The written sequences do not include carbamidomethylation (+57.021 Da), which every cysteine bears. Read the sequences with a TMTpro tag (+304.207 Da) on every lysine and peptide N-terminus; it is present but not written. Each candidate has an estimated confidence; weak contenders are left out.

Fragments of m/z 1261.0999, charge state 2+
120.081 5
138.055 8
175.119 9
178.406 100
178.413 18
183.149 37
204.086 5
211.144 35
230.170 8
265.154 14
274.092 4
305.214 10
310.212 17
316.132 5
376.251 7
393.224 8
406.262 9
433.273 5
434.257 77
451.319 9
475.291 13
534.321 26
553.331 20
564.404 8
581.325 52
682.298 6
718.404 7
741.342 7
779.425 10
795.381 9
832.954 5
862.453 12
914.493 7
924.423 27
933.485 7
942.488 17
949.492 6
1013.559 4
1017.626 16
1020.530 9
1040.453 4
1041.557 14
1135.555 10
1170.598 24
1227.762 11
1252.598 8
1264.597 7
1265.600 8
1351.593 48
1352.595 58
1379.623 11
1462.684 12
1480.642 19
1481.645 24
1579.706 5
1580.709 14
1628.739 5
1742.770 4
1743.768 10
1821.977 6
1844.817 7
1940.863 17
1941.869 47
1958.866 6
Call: EFPTYVEPTNDEICEAFR, probability 0.99
Molecular formula: C106[13C]7H166N24[15N]2O37S
Precursor error: +1.9 ppm
Intensity explained: 47%
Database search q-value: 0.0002
Residues whose order the peaks leave open: P3-T4, P8-D11, C14-E15, A16-F17
Annotation:
120.081: immonium F
175.119: y1
305.214: cleaved tag
393.224: y3
406.262: a1
434.257: b1
553.331: a2
581.325: b2
682.298: y5
779.425: b4
795.381: y6
914.493: a5
924.423: y7
942.488: b5
1013.559: a6
1041.557: b6
1170.598: b7
1351.593: y11
1352.595: y11+i
1480.642: y12
1481.645: y12+i
1579.706: y13
1742.770: y14
1940.863: y16

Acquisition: Species of origin: Homo sapiens. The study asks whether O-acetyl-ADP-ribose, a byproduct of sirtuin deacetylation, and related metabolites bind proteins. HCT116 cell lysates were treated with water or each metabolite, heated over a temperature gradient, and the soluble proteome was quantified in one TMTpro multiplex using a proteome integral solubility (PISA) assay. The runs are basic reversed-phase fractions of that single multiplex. The sample: strain: HCT116; material: cell lysate; extract: soluble fraction after 48-58 °C heat gradient; multiplexed treatments: water control, O-acetyl-ADP-ribose, ADP-ribose, nicotinamide, NAD, AMP (1 mM each). Digested with trypsin. MS/MS on Orbitrap Fusion Lumos, fragmentation by HCD.